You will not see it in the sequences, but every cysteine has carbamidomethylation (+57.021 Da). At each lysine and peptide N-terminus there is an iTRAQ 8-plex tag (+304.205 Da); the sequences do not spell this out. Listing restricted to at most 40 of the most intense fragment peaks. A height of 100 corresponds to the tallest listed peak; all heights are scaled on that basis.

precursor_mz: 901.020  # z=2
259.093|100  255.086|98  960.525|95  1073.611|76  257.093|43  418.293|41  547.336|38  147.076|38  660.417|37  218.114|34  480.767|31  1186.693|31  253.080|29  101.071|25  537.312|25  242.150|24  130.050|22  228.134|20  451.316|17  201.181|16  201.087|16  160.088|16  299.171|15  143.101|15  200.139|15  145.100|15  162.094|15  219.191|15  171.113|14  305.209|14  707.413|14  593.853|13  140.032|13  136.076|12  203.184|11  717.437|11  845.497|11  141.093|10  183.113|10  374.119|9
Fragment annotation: [(147.076, "y1"), (218.114, "y2"), (418.293, "b1"), (547.336, "b2"), (660.417, "b3"), (717.437, "b4"), (845.497, "b5"), (960.525, "b6"), (1073.611, "b7"), (1186.693, "b8"), (130.050, "y1-NH3"), (201.087, "y2-NH3"), (299.171, "y3-H2O"), (171.113, "internal IG"), (200.139, "internal QV-CO"), (228.134, "internal QV"), (242.150, "internal IQ"), (101.071, "imm(Q)"), (305.209, "whole tag")]
Possible identities:
1) LEIGQDLIQVAVAQ [99%]
Formula: C73[13C]7H137N20[15N]O25
Share of listed intensity explained: 52%
Cleavages seen: 10 of 13
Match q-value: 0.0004
Protein: Collagen alpha-3(VI) chain (COL6A3, P12111)
Observed mass: 1800.025 Da

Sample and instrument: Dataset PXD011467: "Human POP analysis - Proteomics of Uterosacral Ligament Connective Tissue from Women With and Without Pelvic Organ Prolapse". The sample under study is from Homo sapiens. Conditions of this sample: material: uterosacral ligament connective tissue. Proteins were subjected to digestion with trypsin. The mass spectrometer was Q Exactive.